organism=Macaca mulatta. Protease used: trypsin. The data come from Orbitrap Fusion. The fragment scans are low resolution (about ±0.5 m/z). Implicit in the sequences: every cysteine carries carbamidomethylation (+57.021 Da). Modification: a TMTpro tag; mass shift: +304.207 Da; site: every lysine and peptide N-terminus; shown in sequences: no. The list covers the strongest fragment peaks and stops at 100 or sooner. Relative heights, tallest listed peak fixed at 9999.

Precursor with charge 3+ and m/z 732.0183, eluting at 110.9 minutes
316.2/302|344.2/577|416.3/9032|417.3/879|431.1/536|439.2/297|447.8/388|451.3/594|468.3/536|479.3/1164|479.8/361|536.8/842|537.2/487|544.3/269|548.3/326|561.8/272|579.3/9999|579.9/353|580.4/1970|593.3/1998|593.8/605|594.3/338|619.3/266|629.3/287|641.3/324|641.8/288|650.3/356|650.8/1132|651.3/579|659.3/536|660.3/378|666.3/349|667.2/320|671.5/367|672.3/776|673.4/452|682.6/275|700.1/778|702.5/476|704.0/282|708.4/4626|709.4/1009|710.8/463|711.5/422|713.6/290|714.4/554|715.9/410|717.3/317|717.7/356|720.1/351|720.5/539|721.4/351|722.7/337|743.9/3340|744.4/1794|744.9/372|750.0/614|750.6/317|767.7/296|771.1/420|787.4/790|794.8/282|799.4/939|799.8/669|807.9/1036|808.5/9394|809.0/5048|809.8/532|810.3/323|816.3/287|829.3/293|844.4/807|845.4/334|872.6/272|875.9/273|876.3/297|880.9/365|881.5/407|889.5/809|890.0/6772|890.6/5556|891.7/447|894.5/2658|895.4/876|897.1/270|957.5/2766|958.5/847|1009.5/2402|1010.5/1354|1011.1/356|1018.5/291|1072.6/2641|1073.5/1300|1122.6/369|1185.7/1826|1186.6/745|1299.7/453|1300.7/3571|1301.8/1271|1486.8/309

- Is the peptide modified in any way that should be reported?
  Modifications to report: none.

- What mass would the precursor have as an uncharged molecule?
  Computed: 2193.033 Da. Method: (m/z − 1.00728) × 3.

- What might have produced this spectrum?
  {"YGFDGLDLDWEYPGSR": "99%"}

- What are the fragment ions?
  y4 416.3; y4 isotope 417.3; b1 468.3; b6^2 479.3; b7^2 536.8; y9^2 561.8; y5 579.3; b8^2 593.3; b9^2 650.8; b3 672.3; y6 708.4; y6 isotope 709.4; b10^2 743.9; b4 787.4; b11-H2O^2 799.4; b11^2 808.5; b5 844.4; b5 isotope 845.4; b12^2 890.0; y7 894.5; y7 isotope 895.4; b6 957.5; b6 isotope 958.5; y8 1009.5; b7 1072.6; b7 isotope 1073.5; y9 1122.6; b8 1185.7; b8 isotope 1186.6; b9 1300.7; b9 isotope 1301.8; b10 1486.8

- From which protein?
  Chitotriosidase-1 (CHIT1, F7E1Y2), residues 145 to 160; it is shared, with other genes numbering 1.

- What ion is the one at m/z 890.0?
  The identity of the m/z 890.0 peak is b12^2: the first 12 residues (YGFDGLDLDWEY), charge 2+.

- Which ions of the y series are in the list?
  y4, y5, y6, y7, y8 and y9.

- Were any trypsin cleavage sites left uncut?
  The peptide contains none.